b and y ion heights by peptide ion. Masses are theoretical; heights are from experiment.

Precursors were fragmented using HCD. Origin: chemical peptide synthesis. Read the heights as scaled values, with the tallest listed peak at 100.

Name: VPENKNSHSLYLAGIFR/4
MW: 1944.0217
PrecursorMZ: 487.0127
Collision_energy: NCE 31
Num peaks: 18
175.119 11 y1
197.128 5 b2
218.139 3 y3^2
246.650 1 y4^2
282.169 4 y5^2
322.187 40 y2
326.171 3 b3
435.271 12 y3
440.214 1 b4
492.293 100 y4
497.241 6 b9^2
553.783 23 b10^2
563.330 65 y5
635.315 53 b11^2
676.414 8 y6
691.857 15 b12^2
755.886 4 b14^2
839.477 2 y7

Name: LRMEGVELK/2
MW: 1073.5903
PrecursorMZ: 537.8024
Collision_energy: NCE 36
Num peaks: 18
147.113 35 y1
260.197 28 y2
270.192 4 b2
294.152 1 b5^2
343.686 1 b6^2
389.239 2 y3
401.233 1 b3
408.208 1 b7^2
481.260 1 y8^2
488.308 1 y4
530.276 9 b4
545.329 2 y5
587.297 16 b5
674.372 1 y6
686.365 30 b6
805.412 3 y7
815.408 100 b7
928.492 11 b8

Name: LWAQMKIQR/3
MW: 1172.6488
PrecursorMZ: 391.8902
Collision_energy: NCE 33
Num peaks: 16
175.119 43 y1
272.682 7 y4^2
300.171 10 b2
303.178 36 y2
338.202 11 y5^2
402.231 9 y6^2
416.262 71 y3
437.750 65 y7^2
499.266 1 b4
500.276 1 b8^2
530.790 15 y8^2
544.357 67 y4
675.397 100 y5
758.402 1 b6
803.456 36 y6
874.493 25 y7

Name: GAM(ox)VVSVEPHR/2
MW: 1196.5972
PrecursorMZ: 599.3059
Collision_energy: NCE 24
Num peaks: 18
129.066 1 b2
175.119 5 y1
276.101 46 b3
312.178 2 y2
375.170 40 b4
409.231 29 y3
474.238 28 b5
535.277 26 y9^2
538.273 26 y4
561.270 9 b6
570.795 2 y10^2
637.342 21 y5
660.339 4 b7
724.374 100 y6
789.381 6 b8
823.442 67 y7
922.510 28 y8
1023.493 4 b10

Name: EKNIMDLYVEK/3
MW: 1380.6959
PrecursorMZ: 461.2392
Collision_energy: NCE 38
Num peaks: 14
147.113 43 y1
243.140 1 b4^2
258.145 100 b2
269.647 3 y4^2
276.155 61 y2
372.188 28 b3
375.224 58 y3
485.272 14 b4
538.287 56 y4
616.312 1 b5
651.371 16 y5
731.339 7 b6
766.398 28 y6
844.423 2 b7

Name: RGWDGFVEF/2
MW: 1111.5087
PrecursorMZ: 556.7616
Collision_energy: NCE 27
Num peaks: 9
166.086 73 y1
295.129 13 y2
360.167 4 b6^2
409.701 4 b7^2
515.236 7 b4
572.258 10 b5
719.326 78 b6
818.394 100 b7
947.437 95 b8

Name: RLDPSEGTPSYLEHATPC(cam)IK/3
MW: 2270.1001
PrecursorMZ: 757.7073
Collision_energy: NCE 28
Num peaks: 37
147.113 24 y1
260.197 12 y2
385.219 100 b3
413.716 44 y7^2
420.228 2 y3
428.712 9 b8^2
477.238 4 b9^2
478.237 13 y8^2
517.280 51 y4
520.754 2 b10^2
534.779 13 y9^2
569.304 3 b5
616.311 4 y10^2
618.328 27 y5
658.828 3 b12^2
689.365 41 y6
698.347 15 b6
708.353 41 y12^2
723.349 4 b13^2
755.368 17 b7
791.878 27 b14^2
826.424 41 y7
827.397 43 b15^2
856.416 66 b8
877.921 46 b16^2
943.951 47 y17^2
953.469 10 b9
955.467 30 y8
1006.463 32 b18^2
1040.501 16 b10
1063.005 9 b19^2
1068.551 13 y9
1203.564 17 b11
1231.614 4 y10
1316.648 8 b12
1415.699 11 y12
1445.691 22 b13

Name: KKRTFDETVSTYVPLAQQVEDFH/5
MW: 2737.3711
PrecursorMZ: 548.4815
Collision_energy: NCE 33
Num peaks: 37
129.102 18 b2^2
156.077 100 y1
257.197 1 b2
303.145 44 y2
323.645 2 y5^2
388.724 3 b6^2
398.216 1 b10^3
413.298 1 b3
418.172 15 y3
453.246 3 b7^2
486.253 3 b12^3
503.769 21 b8^2
519.275 1 b13^3
543.764 1 y9^2
547.215 32 y4
551.626 1 b14^3
553.304 28 b9^2
589.321 2 b15^3
592.291 45 y10^2
596.820 14 b10^2
641.825 3 y11^2
646.283 16 y5
647.344 38 b11^2
698.372 2 b18^3
728.875 42 b12^2
774.342 5 y6
776.441 2 b6
778.409 15 b13^2
883.478 2 b15^2
902.400 2 y7
905.484 1 b7
918.996 1 b16^2
973.437 10 y8
1006.532 2 b8
1086.521 3 y9
1105.600 2 b9
1183.574 1 y10